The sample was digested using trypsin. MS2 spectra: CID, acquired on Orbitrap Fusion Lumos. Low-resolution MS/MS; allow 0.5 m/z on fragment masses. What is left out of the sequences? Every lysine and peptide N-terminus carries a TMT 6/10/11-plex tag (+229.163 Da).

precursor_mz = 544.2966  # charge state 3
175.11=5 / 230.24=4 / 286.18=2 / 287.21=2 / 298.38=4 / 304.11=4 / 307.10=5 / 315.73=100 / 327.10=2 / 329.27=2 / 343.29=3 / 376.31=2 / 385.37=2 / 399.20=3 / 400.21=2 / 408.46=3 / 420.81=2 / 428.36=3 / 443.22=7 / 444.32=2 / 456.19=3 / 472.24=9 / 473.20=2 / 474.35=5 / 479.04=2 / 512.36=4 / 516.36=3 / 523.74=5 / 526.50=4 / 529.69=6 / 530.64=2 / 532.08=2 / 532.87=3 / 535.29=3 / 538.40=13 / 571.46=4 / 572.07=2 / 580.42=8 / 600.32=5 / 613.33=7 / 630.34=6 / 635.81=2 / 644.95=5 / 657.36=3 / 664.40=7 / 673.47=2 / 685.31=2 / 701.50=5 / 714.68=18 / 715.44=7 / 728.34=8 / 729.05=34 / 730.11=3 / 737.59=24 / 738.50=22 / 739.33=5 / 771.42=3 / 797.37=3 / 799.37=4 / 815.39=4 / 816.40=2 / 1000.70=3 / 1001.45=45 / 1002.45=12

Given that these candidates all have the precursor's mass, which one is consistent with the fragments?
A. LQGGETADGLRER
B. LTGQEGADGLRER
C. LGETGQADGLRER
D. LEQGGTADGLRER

D = LEQGGTADGLRER.

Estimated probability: 0.99
Peak identities: 175.11: y1, 304.11: y2, 315.73: y5^2, 343.29: b1, 443.22: y3-NH3, 472.24: b2, 473.20: b2 13C, 516.36: y10^2, 538.40: parent-H2O^3, 580.42: y11^2, 600.32: b3, 613.33: y5-NH3, 630.34: y5, 644.95: y12^2, 657.36: b4, 664.40: b11^2, 729.05: b12^2, 797.37: b6-H2O, 815.39: b6, 816.40: y7, 1001.45: b8, 1002.45: b8 13C